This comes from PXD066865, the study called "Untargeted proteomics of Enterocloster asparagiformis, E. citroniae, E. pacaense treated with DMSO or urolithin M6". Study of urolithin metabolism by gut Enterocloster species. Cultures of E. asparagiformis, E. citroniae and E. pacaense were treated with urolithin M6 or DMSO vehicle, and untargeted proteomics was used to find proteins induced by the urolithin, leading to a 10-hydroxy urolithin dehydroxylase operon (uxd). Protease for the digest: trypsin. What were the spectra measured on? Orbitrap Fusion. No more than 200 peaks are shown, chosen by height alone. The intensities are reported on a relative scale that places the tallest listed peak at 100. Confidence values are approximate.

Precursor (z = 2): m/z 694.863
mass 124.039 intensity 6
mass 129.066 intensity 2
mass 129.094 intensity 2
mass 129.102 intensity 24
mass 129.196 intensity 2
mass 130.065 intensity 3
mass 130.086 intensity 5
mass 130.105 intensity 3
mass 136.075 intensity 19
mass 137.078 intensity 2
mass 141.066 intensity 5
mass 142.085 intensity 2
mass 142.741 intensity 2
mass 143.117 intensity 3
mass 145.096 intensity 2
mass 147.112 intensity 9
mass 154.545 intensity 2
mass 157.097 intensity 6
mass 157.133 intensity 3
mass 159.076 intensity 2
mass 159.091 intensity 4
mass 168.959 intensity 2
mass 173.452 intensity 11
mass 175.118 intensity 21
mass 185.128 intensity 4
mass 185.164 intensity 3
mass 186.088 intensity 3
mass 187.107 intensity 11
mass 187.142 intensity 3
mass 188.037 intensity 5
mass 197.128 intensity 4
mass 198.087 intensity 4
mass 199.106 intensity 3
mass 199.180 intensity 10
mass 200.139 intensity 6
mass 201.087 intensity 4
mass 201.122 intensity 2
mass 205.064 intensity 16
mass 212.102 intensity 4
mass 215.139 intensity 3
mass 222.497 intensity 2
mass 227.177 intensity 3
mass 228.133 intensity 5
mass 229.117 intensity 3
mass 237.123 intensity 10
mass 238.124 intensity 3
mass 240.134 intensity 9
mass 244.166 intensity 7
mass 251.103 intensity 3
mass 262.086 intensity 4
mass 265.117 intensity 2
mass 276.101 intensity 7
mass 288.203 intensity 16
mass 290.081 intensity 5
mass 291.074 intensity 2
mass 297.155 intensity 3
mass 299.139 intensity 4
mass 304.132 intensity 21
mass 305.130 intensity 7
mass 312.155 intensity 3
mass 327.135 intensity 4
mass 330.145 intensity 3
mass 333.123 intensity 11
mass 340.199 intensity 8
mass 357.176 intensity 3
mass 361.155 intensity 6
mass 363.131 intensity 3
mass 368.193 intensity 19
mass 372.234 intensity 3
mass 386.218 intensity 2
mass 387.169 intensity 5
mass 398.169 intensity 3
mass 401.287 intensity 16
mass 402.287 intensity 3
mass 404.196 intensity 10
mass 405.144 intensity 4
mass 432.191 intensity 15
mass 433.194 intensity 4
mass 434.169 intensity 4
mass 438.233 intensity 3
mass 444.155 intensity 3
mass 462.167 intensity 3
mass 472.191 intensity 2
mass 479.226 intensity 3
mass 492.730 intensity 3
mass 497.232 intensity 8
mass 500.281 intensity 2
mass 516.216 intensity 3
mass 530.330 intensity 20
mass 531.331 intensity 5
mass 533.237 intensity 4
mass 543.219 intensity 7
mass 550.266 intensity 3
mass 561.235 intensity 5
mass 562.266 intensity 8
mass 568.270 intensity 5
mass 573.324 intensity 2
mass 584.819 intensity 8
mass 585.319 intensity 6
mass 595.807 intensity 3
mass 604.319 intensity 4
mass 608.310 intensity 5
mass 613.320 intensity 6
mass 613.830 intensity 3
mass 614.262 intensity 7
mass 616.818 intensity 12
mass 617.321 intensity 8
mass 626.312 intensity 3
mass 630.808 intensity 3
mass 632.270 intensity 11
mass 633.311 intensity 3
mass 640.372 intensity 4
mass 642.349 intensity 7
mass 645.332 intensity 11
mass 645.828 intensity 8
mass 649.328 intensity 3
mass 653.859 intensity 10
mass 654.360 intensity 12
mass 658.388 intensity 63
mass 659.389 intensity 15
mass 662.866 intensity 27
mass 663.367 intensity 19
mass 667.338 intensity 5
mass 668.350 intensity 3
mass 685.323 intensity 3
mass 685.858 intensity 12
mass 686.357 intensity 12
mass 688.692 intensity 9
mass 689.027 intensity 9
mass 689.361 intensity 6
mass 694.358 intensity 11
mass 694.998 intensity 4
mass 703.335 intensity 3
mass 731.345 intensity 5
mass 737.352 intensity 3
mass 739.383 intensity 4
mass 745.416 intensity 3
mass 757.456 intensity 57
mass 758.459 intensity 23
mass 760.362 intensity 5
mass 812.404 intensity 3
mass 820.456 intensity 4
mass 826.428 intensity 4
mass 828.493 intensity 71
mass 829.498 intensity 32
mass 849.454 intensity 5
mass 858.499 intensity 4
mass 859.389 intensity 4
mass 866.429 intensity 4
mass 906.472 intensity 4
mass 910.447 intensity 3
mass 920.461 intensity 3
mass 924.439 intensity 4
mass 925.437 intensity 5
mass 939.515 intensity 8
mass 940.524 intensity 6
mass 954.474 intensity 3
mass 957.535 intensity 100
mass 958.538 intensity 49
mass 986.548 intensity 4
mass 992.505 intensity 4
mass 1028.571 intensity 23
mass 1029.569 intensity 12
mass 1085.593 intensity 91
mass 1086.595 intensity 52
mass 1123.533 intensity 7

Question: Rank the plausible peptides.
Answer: VGM[Oxidation]GAEAVQELLR (prob. 99%)

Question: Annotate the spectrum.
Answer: int. GA 129.066, a2+ 129.102, b2+ 157.097, y1+ 175.118, int. LL-CO 199.180, int. VQ-CO 200.139, int. AE 201.087, int. GM[Oxidation] 205.064, int. LL 227.177, int. VQ 228.133, b3-CH4SO+ 240.134, int. GM[Oxidation]G 262.086, int. M[Oxidation]GA 276.101, y2+ 288.203, b4-CH4SO+ 297.155, b3+ 304.132, int. GM[Oxidation]GA 333.123, int. VQE 357.176, b4+ 361.155, b5-CH4SO+ 368.193, y3+ 401.287, y3+ iso1 402.287, a5+ 404.196, int. M[Oxidation]GAE 405.144, b5+ 432.191, b5+ iso1 433.194, b6-CH4SO+ 497.232, y4+ 530.330, y4+ iso1 531.331, a6+ 533.237, b6-H2O+ 543.219, b6+ 561.235, b7-CH4SO+ 568.270, y11-CH4SO++ 584.819, y11-CH4SO++ iso1 585.319, y11-NH3++ 608.310, b7-H2O+ 614.262, y11++ 616.818, y11++ iso1 617.321, b7+ 632.270, y5-H2O+ 640.372, y12++ 645.332, y12++ iso1 645.828, y5+ 658.388, y5+ iso1 659.389, p-CH4SO++ 662.866, p-CH4SO++ iso1 663.367, b8-CH4SO+ 667.338, p-H2O++ 685.858, p-NH3++ 686.357, b8+ 731.345, y6+ 757.456, y6+ iso1 758.459, y7+ 828.493, y7+ iso1 829.498, b10-CH4SO+ 924.439, y8+ 957.535, y8+ iso1 958.538, y9+ 1028.571, y9+ iso1 1029.569, y10+ 1085.593, y10+ iso1 1086.595